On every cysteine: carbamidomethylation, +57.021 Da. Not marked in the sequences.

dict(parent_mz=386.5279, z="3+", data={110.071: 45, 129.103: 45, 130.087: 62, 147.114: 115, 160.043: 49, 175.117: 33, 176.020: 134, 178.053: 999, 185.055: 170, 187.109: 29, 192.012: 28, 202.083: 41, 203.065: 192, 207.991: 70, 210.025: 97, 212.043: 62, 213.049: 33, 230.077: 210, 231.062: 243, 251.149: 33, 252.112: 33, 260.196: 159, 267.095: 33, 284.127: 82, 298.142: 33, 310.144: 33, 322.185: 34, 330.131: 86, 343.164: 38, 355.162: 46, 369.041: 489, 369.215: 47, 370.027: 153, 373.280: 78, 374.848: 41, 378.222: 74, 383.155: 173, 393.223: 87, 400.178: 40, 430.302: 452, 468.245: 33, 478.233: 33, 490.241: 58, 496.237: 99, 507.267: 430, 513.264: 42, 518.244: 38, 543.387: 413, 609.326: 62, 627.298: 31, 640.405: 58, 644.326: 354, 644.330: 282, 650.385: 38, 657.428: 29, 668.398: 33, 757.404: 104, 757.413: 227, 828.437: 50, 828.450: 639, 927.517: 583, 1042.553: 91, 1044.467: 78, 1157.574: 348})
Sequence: DDVALHNFAR
Posterior probability: 99%
Competing matches: none
Modified residues: none
Formula: C50H76N16O16
Monoisotopic mass: 1156.5625 Da
Explained intensity: 42%
Bond coverage: 8 of 9
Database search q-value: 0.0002
Explained peaks: y1 at 175.117 | y3 at 393.223 | y4 at 507.267 | y5 at 644.326 | y6 at 757.413 | y7 at 828.450 | y8 at 927.517 | y9 at 1042.553 | b2 at 231.062 | b3 at 330.131 | y4-NH3 at 490.241 | y5-NH3 at 627.298 | y9-NH3 2+ at 513.264 | b2-H2O at 213.049 | b4-H2O at 383.155 | b5-H2O at 496.237 | a2 at 203.065 | precursor at 1157.574 | int. ALH at 322.185 | imm. H at 110.071

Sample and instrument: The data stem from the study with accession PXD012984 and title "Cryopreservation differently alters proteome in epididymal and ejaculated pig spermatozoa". The specimen is from Sus scrofa domesticus. Experimental condition: material: spermatozoa. Enzyme: trypsin. For these measurements the instrument was TripleTOF 5600.